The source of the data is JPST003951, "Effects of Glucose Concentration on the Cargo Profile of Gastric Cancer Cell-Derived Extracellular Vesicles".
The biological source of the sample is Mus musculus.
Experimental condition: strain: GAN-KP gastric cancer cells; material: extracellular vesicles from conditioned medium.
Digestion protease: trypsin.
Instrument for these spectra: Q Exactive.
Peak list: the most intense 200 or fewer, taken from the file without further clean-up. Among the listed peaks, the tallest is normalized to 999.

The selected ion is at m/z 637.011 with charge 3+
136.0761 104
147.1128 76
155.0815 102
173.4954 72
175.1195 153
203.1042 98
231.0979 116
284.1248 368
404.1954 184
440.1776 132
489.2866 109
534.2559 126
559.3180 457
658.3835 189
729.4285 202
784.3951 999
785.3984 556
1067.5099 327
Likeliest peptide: LRDGNLDPGELAVAAAAQK
Conf.: very likely
Mods: none | Formula: C81H137N25O28 | Bonds covered: 6 of 18 | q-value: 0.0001 | Protein match: Valine--tRNA ligase, mitochondrial (Vars2, Q3U2A8) | Taxon: Mus musculus
Annotated peaks:
147.11  y1
155.08  int. PG
284.12  int. PGE
534.26  b10²⁺
559.32  y6
658.38  y7
729.43  y8
784.40  b7
785.40  b7 M+1
1067.51  b10